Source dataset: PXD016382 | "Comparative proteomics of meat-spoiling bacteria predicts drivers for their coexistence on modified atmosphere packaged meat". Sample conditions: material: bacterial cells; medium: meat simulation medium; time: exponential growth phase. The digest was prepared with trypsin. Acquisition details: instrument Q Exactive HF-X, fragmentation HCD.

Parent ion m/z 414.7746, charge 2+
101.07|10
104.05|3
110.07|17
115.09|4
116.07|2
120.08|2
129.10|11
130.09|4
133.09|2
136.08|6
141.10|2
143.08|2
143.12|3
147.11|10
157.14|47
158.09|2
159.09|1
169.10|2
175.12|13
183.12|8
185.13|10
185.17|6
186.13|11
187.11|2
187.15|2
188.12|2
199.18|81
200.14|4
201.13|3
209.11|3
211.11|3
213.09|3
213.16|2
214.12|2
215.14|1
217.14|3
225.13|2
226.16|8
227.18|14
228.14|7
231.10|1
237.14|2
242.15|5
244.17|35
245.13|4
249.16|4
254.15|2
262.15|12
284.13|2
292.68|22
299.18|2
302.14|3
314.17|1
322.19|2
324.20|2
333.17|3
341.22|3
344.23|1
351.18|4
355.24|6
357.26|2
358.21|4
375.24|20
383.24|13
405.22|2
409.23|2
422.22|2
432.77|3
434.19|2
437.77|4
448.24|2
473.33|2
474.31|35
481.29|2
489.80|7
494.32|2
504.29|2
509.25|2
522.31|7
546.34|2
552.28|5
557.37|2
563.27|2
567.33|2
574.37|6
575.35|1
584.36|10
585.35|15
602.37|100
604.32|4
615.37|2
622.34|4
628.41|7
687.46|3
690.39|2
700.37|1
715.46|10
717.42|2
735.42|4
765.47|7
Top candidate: LIQVLSR
Posterior probability: 0.99
Elemental formula: C37H69N11O10
Explained intensity: 53%
Observed mass: 827.535 Da
Residues the ladder does not order: none
Identified fragments: 602.37 is y(5), 199.18 is a(2), 474.31 is y(4), 292.68 is y(5)-H2O++, 375.24 is y(3), 585.35 is y(5)-NH3, 227.18 is b(2), 175.12 is y(1), 262.15 is y(2), 584.36 is y(5)-H2O, 101.07 is Q immonium, 715.46 is y(6), 183.12 is internal LS-H2O, 228.14 is internal QV, 185.17 is internal VL-CO, 355.24 is b(3), 242.15 is internal IQ, 245.13 is y(2)-NH3, 200.14 is internal QV-CO, 358.21 is y(3)-NH3, 201.13 is internal LS, 341.22 is internal IQV, 158.09 is y(1)-NH3, 213.16 is internal VL